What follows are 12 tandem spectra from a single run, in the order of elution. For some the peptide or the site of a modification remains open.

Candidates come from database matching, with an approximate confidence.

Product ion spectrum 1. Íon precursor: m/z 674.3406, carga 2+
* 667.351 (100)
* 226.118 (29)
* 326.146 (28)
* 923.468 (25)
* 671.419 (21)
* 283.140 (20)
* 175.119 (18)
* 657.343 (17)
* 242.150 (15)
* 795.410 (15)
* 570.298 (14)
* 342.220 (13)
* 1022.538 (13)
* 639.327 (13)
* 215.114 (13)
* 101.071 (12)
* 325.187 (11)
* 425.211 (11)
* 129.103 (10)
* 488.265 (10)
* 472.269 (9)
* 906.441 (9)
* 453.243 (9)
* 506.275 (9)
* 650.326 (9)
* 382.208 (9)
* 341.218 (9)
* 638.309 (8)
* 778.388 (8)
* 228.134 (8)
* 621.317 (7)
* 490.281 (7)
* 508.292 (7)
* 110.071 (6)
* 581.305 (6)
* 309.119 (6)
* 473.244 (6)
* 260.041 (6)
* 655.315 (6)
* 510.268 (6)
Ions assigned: y(1) (175.119), y(4) (473.244), y(5) (570.298), y(6) (667.351), y(7) (795.410), y(8) (923.468), y(9) (1022.538), b(3) (326.146), b(4) (425.211), b(7) (778.388), y(6)-NH3 (650.326), y(8)-NH3 (906.441), b(3)-NH3 (309.119), internal-PQ (226.118), internal-QV (228.134), internal-PQV (325.187), internal-PQVQ (453.243), internal-PQVQQ (581.305), imm Q (101.071)
Candidates, best first: {"[Carbamyl]-GPQVQQPPPSNR": 0.99}
Source protein: Protein transport protein Sec23A (SEC23A, Q15436) | Protein positions: 217-228 | Organism: Homo sapiens

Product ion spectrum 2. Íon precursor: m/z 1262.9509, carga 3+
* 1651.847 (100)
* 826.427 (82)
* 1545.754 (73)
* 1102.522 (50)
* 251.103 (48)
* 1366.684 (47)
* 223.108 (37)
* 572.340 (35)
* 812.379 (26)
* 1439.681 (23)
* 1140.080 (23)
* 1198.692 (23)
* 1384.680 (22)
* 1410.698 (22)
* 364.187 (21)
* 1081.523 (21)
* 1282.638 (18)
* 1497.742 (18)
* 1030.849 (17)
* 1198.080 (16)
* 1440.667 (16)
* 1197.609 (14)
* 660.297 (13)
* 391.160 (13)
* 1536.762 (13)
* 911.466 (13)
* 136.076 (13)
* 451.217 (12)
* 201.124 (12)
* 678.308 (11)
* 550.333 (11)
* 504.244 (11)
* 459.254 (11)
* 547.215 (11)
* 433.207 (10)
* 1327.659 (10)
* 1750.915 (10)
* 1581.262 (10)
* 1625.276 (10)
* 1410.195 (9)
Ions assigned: y(5) (459.254), y(6) (572.340), y(11) (1102.522), y(13) (1327.659), y(14) (1384.680), y(17) (1651.847), y(17)^2 (826.427), y(18) (1750.915), y(19)^2 (911.466), y(24)^2 (1140.080), y(27)^2 (1282.638), y(29)^2 (1366.684), y(30)^2 (1410.195), y(33)^2 (1545.754), y(34)^2 (1581.262), b(2) (251.103), b(3) (364.187), b(4) (451.217), y(16)-H2O (1536.762), b(4)-H2O (433.207), b(7)-H2O (678.308), b(31)-H2O^2 (1410.698), a(2) (223.108), internal-LS (201.124), internal-PGLGPK (550.333), imm Y (136.076)
Candidates, best first: {"SYLSSSAPSSSPAGLDGSQQGAVPGLGPKPGC[Carbamidomethyl]TDLGTGPK as its M+1 isotope": 0.90}
Source protein: LIM domain-containing protein 1 (LIMD1, Q9UGP4) | Protein positions: 343-382 | Organism: Homo sapiens

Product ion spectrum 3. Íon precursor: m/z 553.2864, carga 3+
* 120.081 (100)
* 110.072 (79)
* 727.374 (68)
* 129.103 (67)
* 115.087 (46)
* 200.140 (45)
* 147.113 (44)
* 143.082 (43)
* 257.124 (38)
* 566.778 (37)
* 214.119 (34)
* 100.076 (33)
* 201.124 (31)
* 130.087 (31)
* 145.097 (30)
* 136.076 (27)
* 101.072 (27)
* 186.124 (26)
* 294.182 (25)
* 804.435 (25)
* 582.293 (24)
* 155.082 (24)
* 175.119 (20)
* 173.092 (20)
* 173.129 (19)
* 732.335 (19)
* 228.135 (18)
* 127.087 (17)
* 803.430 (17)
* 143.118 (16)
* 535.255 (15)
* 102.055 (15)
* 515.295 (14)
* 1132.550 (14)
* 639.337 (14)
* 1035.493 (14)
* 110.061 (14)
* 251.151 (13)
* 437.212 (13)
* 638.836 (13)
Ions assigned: y(1) (147.113), y(6) (732.335), y(9) (1035.493), y(10) (1132.550), y(10)^2 (566.778), b(1) (143.082), b(2) (257.124), y(1)-H2O (129.103), y(1)-NH3 (130.087), a(1) (115.087), imm H (110.072), imm F (120.081)
Candidates, best first: {"[Carbamyl]-VNVVAPGFVHTDMTK": 0.90}
Source protein: 3-oxoacyl-[acyl-carrier-protein] reductase (CBR4, Q8N4T8) | Protein positions: 173-187 | Organism: Homo sapiens

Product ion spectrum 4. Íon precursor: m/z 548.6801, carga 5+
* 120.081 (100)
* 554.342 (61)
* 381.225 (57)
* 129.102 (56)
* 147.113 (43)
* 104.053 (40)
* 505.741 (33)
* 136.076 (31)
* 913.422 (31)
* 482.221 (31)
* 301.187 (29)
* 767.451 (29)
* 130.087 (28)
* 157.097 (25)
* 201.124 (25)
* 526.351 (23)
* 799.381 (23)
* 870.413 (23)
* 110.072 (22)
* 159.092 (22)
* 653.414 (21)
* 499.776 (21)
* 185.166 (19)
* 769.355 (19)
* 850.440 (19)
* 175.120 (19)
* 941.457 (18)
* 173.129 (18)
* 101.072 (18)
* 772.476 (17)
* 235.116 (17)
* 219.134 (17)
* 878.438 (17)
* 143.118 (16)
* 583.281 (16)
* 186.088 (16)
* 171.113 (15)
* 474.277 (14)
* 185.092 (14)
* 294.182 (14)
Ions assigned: y(1) (147.113), y(3) (381.225), y(5) (583.281), y(6) (769.355), y(7) (870.413), y(8) (941.457), b(5) (554.342), b(6) (653.414), b(7) (767.451), y(1)-H2O (129.102), y(1)-NH3 (130.087), b(9)-H2O^2 (474.277), a(5) (526.351), imm Q (101.072), imm M (104.053), imm H (110.072), imm W (159.092)
Candidates, best first: {"IRVNAVNPTVVMTSMGQATWSDPHK": 0.90}
Source protein: L-xylulose reductase (DCXR, Q7Z4W1) | Protein positions: 172-196 | Organism: Homo sapiens

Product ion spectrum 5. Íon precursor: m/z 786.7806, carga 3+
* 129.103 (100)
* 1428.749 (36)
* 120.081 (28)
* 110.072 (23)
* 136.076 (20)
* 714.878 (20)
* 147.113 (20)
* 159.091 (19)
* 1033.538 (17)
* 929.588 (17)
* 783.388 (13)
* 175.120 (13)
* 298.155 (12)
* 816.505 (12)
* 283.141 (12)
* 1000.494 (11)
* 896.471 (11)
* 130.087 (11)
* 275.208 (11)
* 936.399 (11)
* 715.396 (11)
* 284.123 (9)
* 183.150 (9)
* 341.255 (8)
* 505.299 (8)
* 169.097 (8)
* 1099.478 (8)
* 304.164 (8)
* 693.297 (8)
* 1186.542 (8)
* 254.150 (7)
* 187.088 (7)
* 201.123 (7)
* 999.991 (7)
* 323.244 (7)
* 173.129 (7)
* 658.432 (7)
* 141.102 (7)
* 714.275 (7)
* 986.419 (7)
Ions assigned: y(1) (147.113), y(2) (275.208), y(4) (505.299), y(6) (783.388), y(7) (896.471), y(8) (1033.538), y(12) (1428.749), y(12)^2 (714.878), b(3) (341.255), b(6) (658.432), b(8) (816.505), b(9) (929.588), y(1)-H2O (129.103), y(1)-NH3 (130.087), b(3)-H2O (323.244), internal-PA-CO (141.102), internal-PA (169.097), internal-IS-CO (173.129), internal-IS (201.123), internal-PAN (283.141), internal-VGF (304.164), imm H (110.072), imm F (120.081), imm Y (136.076)
Candidates, best first: {"KLVGFISAIPANIHIYDTEKK as its M+1 isotope": 0.90}
Source protein: Glycylpeptide N-tetradecanoyltransferase 1 (NMT1, P30419) | Protein positions: 221-241 | Organism: Homo sapiens

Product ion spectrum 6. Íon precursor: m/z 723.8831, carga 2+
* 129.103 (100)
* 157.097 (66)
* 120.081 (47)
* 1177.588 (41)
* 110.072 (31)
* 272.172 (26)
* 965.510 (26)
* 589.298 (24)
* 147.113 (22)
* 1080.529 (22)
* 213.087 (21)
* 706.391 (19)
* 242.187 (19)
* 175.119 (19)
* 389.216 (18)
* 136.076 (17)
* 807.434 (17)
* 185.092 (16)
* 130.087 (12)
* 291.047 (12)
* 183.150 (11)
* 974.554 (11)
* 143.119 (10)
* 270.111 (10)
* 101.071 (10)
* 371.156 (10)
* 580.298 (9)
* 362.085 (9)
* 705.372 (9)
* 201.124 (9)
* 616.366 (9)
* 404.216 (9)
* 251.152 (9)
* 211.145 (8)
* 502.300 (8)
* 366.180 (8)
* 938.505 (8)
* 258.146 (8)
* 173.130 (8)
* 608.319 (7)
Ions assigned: y(1) (147.113), y(3) (389.216), y(4) (502.300), y(6) (706.391), y(7) (807.434), y(9) (965.510), y(10) (1080.529), y(11) (1177.588), y(11)^2 (589.298), b(1) (157.097), y(1)-NH3 (130.087), y(2)-NH3 (258.146), y(11)-H2O^2 (580.298), a(1) (129.103), a(2) (242.187), internal-LP-CO (183.150), internal-PD-CO (185.092), internal-LP (211.145), internal-PD (213.087), internal-PDG (270.111), internal-PDGT (371.156), imm Q (101.071), imm F (120.081)
Candidates, best first: {"[Carbamyl]-LLPDGTTGFINQK": 0.99}
Source protein: Cytosolic beta-glucosidase (GBA3, Q9H227) | Protein positions: 83-95 | Organism: Homo sapiens

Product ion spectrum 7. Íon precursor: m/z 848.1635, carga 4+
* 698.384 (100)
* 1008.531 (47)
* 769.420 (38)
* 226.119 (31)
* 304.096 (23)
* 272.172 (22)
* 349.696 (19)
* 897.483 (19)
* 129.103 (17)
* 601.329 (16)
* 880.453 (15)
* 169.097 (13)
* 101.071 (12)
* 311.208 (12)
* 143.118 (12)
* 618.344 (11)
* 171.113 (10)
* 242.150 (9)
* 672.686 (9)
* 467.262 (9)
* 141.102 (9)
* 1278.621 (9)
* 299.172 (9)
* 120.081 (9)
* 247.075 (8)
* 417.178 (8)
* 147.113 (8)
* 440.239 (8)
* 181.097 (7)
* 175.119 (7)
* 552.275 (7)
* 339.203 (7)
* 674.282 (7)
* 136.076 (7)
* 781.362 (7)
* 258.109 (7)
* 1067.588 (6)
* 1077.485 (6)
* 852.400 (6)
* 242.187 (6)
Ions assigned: y(1) (147.113), y(6) (601.329), y(7) (698.384), y(7)^2 (349.696), y(8) (769.420), y(9) (897.483), y(11) (1067.588), y(13)^2 (618.344), y(22)^3 (672.686), b(2) (247.075), b(3) (304.096), b(4) (417.178), b(6) (674.282), b(22)^2 (1077.485), y(1)-H2O (129.103), y(9)-NH3 (880.453), y(9)-H2O^2 (440.239), internal-AP-CO (141.102), internal-GL-CO (143.118), internal-AP (169.097), internal-GL (171.113), internal-PQ (226.119), internal-LQ (242.150), internal-QE (258.109), internal-GLQ (299.172), internal-PAGI (339.203), internal-PAGIQ (467.262), internal-PPQSAA (552.275), imm Q (101.071)
Candidates, best first: {"DMGLQEMAGQLQAATHQGSGAAPAGIQAPPQSAAK as its M+1 isotope": 0.80, "something else": 0.20}

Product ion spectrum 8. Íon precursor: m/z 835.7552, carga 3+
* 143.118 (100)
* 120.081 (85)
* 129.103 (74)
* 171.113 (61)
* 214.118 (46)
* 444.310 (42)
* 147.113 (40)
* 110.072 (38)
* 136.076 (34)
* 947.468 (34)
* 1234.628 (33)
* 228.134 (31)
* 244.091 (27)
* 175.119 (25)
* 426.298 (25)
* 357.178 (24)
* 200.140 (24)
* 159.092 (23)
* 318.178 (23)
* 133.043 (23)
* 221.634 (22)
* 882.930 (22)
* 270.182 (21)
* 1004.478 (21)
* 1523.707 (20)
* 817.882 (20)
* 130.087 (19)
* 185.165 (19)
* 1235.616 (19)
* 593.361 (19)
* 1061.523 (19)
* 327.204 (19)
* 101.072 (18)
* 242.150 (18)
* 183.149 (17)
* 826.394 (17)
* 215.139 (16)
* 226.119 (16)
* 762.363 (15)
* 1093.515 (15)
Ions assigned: y(1) (147.113), y(3) (318.178), y(11) (1234.628), y(14) (1523.707), y(14)^2 (762.363), y(15)^2 (826.394), y(16)^2 (882.930), y(18)^2 (1004.478), b(2) (171.113), b(3) (270.182), y(1)-H2O (129.103), y(1)-NH3 (130.087), y(15)-NH3^2 (817.882), a(2) (143.118), internal-NL-CO (200.140), internal-VN (214.118), internal-NL (228.134), internal-LQ (242.150), internal-NE (244.091), internal-IVN (327.204), internal-LNE (357.178), imm Q (101.072), imm F (120.081)
Candidates, best first: {"GIVNLNELQSSDGPLKDMQFGNK as its M+1 isotope": 0.90}
Source protein: All trans-polyprenyl-diphosphate synthase PDSS2 (PDSS2, Q86YH6) | Protein positions: 164-186 | Organism: Homo sapiens

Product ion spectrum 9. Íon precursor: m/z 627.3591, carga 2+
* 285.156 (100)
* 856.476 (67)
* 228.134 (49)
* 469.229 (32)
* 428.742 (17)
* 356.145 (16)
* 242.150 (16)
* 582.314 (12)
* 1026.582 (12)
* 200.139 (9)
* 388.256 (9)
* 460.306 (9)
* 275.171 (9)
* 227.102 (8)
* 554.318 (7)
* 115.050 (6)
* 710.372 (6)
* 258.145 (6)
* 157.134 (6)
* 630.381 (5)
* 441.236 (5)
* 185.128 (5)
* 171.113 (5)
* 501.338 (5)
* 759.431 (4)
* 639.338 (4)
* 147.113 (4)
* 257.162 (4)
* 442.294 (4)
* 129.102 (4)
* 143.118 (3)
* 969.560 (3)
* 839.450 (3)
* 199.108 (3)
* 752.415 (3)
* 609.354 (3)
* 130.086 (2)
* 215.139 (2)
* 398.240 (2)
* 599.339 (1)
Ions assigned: y(1) (147.113), y(2) (275.171), y(3) (388.256), y(4) (501.338), y(5) (630.381), y(6) (759.431), y(7) (856.476), y(7)^2 (428.742), y(8) (969.560), y(9) (1026.582), b(1) (115.050), b(2) (228.134), b(3) (285.156), b(4) (398.240), y(1)-H2O (129.102), y(1)-NH3 (130.086), y(2)-NH3 (258.145), y(7)-NH3 (839.450), a(2) (200.139), a(3) (257.162), internal-IG-CO (143.118), internal-IG (171.113), internal-PE-CO (199.108), internal-PE (227.102), internal-IQ (242.150), internal-PEE (356.145), internal-LPEE (469.229), internal-PEELI (582.314), internal-PEELIQ (710.372)
Candidates, best first: {"[Carbamyl]-AIGLPEELIQK": 0.99}
Source protein: Fatty acid-binding protein, liver (FABP1, P07148) | Protein positions: 21-31 | Organism: Homo sapiens

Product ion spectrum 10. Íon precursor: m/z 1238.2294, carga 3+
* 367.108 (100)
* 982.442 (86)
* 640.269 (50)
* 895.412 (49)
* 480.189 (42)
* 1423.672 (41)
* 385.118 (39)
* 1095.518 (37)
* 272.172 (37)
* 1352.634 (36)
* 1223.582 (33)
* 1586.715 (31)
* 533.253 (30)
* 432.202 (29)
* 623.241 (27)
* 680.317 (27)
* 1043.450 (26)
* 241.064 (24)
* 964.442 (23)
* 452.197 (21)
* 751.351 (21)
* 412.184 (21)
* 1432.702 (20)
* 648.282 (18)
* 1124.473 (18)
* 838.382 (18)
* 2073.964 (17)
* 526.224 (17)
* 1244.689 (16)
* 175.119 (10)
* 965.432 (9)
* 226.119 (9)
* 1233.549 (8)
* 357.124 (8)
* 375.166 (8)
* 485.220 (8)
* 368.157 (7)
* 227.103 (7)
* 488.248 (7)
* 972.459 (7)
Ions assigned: y(1) (175.119), y(2) (272.172), y(3) (432.202), y(4) (533.253), y(5) (680.317), y(6) (751.351), y(7) (838.382), y(8) (895.412), y(9) (982.442), y(10) (1095.518), y(11) (1223.582), y(12) (1352.634), y(13) (1423.672), y(14) (1586.715), y(18) (2073.964), y(9)-H2O (964.442), y(9)-NH3 (965.432), b(12)-H2O (1233.549), internal-PQ (226.119), internal-PE (227.103), internal-PYN (375.166), internal-PEGQ (412.184), internal-AFTC[Carbamidomethyl] (480.189), internal-PQVC[Carbamidomethyl] (485.220), internal-PYNL (488.248), internal-PEGQN (526.224), internal-PEGQNN (640.269)
Candidates, best first: {"C[Carbamidomethyl]PGSLPEGQNNPQVC[Carbamidomethyl]PYNLYAEQLSGSAFTC[Carbamidomethyl]PR as its M+1 isotope": 0.85, "something else": 0.15}
Source protein: Homogentisate 1,2-dioxygenase (HGD, Q93099) | Protein positions: 21-53 | Organism: Homo sapiens

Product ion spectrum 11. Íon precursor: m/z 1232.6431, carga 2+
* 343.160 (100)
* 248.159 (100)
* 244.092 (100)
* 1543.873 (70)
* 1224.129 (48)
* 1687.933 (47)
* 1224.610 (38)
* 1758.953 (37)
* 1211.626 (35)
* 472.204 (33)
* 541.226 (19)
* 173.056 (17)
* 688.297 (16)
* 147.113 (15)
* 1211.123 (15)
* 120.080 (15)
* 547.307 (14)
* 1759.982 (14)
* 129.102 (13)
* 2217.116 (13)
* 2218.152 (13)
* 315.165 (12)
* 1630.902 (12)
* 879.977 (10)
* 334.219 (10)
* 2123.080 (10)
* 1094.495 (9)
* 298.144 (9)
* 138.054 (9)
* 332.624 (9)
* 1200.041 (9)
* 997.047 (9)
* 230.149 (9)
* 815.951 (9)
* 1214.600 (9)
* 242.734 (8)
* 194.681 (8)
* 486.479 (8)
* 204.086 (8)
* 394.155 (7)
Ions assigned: y(1) (147.113), y(2) (248.159), y(5) (547.307), y(14) (1543.873), y(15) (1630.902), y(15)^2 (815.951), y(16) (1687.933), y(17) (1758.953), y(17)^2 (879.977), y(19)^2 (997.047), b(1) (173.056), b(2) (244.092), b(3) (343.160), b(4) (472.204), b(21) (2217.116), y(1)-H2O (129.102), y(2)-H2O (230.149), b(5)-H2O (541.226), b(6)-H2O (688.297), a(3) (315.165), precursor-NH3^2 (1224.129), imm F (120.080)
Candidates, best first: {"[Carbamyl]-EAVESFAGSPLSYRPVAIALDTK": 0.99}
Source protein: Pyruvate kinase PKLR (PKLR, P30613) | Protein positions: 136-158 | Organism: Homo sapiens

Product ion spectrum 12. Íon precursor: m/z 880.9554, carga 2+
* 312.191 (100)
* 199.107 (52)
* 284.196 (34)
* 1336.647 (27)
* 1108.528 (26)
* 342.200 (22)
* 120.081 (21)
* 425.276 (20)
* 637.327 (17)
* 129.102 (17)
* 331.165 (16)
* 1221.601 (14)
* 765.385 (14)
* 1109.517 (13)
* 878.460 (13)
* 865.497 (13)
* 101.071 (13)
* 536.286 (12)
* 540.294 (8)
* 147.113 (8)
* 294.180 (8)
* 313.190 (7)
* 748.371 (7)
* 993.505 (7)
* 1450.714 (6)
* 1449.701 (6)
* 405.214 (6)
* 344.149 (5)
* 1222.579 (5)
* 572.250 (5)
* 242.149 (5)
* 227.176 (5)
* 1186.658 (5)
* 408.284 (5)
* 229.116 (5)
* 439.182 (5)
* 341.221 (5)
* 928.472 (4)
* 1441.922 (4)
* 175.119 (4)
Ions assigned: y(1) (147.113), y(2) (294.180), y(4) (536.286), y(5) (637.327), y(6) (765.385), y(7) (878.460), y(8) (993.505), y(9) (1108.528), y(10) (1221.601), y(11) (1336.647), y(12) (1449.701), b(2) (199.107), b(3) (312.191), b(4) (425.276), b(5) (540.294), y(1)-H2O (129.102), y(3)-NH3 (405.214), y(6)-NH3 (748.371), b(13)-NH3 (1450.714), a(3) (284.196), internal-LL (227.176), internal-LD (229.116), internal-LQ (242.149), internal-LLD (342.200), imm Q (101.071), imm F (120.081)
Candidates, best first: {"[Acetyl]-GVLLDIDDLQTNQFK": 0.99}
Source protein: Ras GTPase-activating-like protein IQGAP2 (IQGAP2, Q13576) | Protein positions: 1490-1504 | Organism: Homo sapiens

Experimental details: Sample from Homo sapiens. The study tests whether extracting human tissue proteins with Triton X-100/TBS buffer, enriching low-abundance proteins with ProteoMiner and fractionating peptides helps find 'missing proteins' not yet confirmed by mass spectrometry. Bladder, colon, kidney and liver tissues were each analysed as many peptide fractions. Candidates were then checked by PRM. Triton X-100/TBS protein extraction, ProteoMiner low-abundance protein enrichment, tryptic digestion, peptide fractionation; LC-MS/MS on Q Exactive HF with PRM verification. Experimental condition: material: liver tissue; method: LC-MS/MS, Q Exactive HF. Digestion of the proteins employed trypsin. Fragmentation type: HCD.